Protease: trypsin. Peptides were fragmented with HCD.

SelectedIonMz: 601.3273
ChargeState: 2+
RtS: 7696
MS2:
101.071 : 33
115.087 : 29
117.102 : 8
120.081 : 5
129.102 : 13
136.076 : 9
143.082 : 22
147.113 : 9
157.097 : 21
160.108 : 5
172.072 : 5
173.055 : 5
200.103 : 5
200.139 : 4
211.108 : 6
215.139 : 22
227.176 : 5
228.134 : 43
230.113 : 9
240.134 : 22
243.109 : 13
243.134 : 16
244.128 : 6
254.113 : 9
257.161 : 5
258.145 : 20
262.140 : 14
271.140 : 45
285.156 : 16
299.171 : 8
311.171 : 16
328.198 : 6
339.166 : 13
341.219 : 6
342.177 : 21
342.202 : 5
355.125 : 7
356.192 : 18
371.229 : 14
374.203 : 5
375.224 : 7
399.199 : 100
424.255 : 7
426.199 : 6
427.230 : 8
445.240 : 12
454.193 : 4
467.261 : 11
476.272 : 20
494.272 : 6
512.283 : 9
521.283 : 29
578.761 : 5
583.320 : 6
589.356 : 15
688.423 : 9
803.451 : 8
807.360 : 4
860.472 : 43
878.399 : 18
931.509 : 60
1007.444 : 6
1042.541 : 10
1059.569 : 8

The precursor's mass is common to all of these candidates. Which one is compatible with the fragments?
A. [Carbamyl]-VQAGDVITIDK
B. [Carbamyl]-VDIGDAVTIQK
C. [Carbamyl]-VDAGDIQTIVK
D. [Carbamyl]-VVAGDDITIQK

A = [Carbamyl]-VQAGDVITIDK. A count of matched b and y ions gives 14 for A, 3 for B, 3 for C and 4 for D.

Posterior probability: 0.99
Annotated peaks:
- 147.113: y1 +K
- 262.140: y2 +D
- 375.224: y3 +I
- 476.272: y4 +T
- 589.356: y5 +I
- 688.423: y6 +V
- 803.451: y7 +D
- 860.472: y8 +G
- 931.509: y9 +A
- 1059.569: y10 +Q
- 143.082: b1 +[Carbamyl]-V
- 271.140: b2 +Q
- 342.177: b3 +A
- 399.199: b4 +G
- 129.102: y1-H2O
- 244.128: y2-H2O
- 1042.541: y10-NH3
- 521.283: y10-H2O 2+
- 254.113: b2-NH3
- 115.087: a1
- 173.055: internal-GD
- 200.103: internal-QA
- 215.139: internal-IT
- 101.071: imm. Q